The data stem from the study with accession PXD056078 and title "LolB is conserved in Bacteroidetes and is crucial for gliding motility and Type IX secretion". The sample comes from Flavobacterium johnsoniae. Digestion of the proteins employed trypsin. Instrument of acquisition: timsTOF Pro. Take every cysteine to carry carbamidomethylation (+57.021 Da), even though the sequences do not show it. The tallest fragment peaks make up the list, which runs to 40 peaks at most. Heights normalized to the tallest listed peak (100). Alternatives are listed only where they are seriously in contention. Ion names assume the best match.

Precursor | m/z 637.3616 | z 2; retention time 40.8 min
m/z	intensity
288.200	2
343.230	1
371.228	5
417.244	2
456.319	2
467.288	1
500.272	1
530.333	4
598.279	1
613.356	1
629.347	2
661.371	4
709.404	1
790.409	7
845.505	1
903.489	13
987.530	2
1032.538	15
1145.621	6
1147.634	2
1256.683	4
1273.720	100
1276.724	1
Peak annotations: y2 +IR at 288.200; y3 +E at 417.244; y4 +L at 530.333; y5 +M at 661.371; y6 +E at 790.409; y7 +I at 903.489; y8 +E at 1032.538; y9 +L at 1145.621; b3 +KLE at 371.228; b5 +IE at 613.356; b4-NH3 at 467.288; a3 at 343.230; precursor at 1273.720
Matches:
#1 KLEIEMLEIR	0.99
Modified residues: none
Chemical formula: C56H100N14O17S
Monoisotopic mass: 1272.7112 Da
Precursor error: -2.0 ppm
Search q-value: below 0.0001